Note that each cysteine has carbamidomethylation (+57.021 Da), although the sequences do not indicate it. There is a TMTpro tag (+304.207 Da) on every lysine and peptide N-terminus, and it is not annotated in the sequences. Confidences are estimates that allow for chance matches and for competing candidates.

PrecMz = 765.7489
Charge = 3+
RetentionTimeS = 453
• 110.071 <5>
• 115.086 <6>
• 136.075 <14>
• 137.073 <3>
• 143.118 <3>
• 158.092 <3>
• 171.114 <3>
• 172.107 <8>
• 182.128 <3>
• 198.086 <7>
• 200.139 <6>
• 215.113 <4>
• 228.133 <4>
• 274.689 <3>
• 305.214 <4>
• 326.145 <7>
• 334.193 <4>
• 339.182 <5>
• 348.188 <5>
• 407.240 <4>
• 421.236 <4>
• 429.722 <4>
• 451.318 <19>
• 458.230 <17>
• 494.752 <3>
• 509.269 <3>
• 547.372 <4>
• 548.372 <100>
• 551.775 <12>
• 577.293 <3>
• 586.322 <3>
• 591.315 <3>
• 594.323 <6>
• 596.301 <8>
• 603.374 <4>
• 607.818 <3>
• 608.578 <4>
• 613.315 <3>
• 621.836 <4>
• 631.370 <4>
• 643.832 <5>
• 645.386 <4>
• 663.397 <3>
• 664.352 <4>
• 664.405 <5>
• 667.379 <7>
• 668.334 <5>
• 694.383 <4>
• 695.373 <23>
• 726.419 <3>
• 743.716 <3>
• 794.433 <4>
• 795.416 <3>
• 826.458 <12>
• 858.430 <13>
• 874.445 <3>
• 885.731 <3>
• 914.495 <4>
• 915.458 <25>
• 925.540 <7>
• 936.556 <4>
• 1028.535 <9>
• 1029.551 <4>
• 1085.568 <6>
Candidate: GM[Oxidation]SVYGLGR[Deamidated]QVYDPK - 90%
Modified residues: oxidation on M2 and citrullination on R9; Share of listed intensity explained: 57%; Bonds covered: 11 of 14; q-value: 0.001; Protein: Calponin-3 (CNN3, Q15417); Neutral mass: 2294.225 Da; Residues whose order the peaks leave open: G1-M2, R9-V11
Interpreted peaks: 136.075 is immonium Y; 200.139 is internal QV-CO; 215.113 is internal GR[Deamidated]; 228.133 is internal QV; 274.689 is y2++; 305.214 is tag ion; 451.318 is y1+; 509.269 is b2+; 548.372 is y2+; 596.301 is b3+; 613.315 is b9-NH3++; 631.370 is b4-CH4SO+; 645.386 is y3-H2O+; 663.397 is y3+; 695.373 is b4+; 794.433 is b5-CH4SO+; 826.458 is y4+; 858.430 is b5+; 915.458 is b6+; 1028.535 is b7+; 1085.568 is b8+

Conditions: The biological material was derived from Homo sapiens. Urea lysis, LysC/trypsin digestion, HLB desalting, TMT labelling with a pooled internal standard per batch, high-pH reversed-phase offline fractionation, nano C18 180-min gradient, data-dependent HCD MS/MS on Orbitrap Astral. Experimental condition: run type: fraction series; material: spinal cord tissue; extract: high-pH reversed-phase peptide fraction; fraction: 05. The peptides come from proteins digested with trypsin. Which instrument and fragmentation? Orbitrap Astral and HCD.